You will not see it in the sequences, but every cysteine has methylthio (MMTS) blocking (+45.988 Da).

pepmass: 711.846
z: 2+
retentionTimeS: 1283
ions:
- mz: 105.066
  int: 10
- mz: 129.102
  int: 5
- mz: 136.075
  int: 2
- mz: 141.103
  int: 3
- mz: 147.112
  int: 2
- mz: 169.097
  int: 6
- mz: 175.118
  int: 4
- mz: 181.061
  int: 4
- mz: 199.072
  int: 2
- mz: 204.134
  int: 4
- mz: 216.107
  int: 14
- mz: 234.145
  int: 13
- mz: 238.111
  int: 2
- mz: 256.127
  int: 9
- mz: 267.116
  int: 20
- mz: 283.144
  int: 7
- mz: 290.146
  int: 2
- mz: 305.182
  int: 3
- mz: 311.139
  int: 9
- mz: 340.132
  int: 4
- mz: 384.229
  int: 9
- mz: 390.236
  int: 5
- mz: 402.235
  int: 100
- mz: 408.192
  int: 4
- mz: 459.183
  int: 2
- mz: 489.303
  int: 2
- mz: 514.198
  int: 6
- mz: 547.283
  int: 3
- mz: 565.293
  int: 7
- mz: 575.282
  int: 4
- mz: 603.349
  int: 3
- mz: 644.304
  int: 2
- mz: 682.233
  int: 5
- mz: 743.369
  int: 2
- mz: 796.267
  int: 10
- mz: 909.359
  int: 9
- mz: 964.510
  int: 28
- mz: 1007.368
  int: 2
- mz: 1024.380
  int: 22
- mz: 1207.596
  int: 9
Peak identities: 147.112 y1, 204.134 y2, 390.236 y4, 489.303 y5, 603.349 y6, 964.510 y9, 547.283 y10(2+), 1207.596 y12, 459.183 b5, 129.102 y1-18, 199.072 b2-17, 136.075 immonium Y
Best candidate: SQGGEPTYNVSVGK [near certain]
Molecular formula: C60H95N17O23 | Calculated monoisotopic mass: 1421.6787 Da | Matched intensity: 19% | Backbone bonds with an ion: 8 of 13 | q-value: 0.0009 | Observed mass: 1421.677 Da

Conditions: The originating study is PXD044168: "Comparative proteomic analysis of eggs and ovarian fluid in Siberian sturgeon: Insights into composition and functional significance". Sample organism: Acipenser baerii. Cleavage enzyme: trypsin. Source instrument: Orbitrap Exploris 480.